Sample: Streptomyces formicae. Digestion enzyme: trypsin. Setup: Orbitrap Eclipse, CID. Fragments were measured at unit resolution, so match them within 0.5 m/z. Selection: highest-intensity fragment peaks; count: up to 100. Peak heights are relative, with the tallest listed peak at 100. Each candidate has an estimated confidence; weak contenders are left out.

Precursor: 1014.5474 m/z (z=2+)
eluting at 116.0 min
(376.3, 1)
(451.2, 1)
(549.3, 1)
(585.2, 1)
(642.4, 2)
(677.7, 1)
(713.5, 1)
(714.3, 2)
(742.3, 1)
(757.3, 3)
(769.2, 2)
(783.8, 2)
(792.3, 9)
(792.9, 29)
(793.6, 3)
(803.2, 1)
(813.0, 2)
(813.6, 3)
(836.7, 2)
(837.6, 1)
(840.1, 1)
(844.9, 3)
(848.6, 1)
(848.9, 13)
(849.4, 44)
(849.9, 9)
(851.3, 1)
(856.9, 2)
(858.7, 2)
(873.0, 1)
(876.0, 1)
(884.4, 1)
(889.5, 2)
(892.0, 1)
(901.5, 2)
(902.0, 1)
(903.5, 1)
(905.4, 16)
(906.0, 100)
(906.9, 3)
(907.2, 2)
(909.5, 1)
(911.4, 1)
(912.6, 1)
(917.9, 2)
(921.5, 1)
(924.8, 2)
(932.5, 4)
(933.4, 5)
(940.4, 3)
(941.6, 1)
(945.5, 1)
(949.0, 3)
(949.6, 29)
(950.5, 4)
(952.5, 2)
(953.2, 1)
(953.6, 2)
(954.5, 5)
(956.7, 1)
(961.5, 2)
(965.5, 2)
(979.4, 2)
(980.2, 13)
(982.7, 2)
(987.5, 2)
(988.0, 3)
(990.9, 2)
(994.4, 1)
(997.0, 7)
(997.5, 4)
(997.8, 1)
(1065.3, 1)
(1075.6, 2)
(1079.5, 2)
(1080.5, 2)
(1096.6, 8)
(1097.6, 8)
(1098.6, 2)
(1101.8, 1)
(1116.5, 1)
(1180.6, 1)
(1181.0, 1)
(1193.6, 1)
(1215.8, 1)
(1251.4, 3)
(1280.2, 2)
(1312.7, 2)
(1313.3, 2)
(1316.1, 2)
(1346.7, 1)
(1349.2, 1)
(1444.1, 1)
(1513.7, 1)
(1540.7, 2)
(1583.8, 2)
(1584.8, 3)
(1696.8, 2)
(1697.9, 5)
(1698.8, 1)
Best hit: (tmtpro)-ALAEFLFGDEDALISL
Match confidence: good, 85%
Other candidates: another sequence or form, speculative, 15%
Calculated mass: 2027.0788 Da
Share of listed intensity explained: 10%
Cleavages seen: 2 of 15
Protein: ATP-dependent Clp protease, ATP-binding subunit ClpC (KY5_4488, A0A291QDC0)
Taxon: Streptomyces formicae
Precursor neutral mass: 2027.080 Da
Specificity: one end was not made by the enzyme
What each peak is: y9 (932.5) | b6 (949.6) | b6 isotope (950.5) | b7 (1096.6)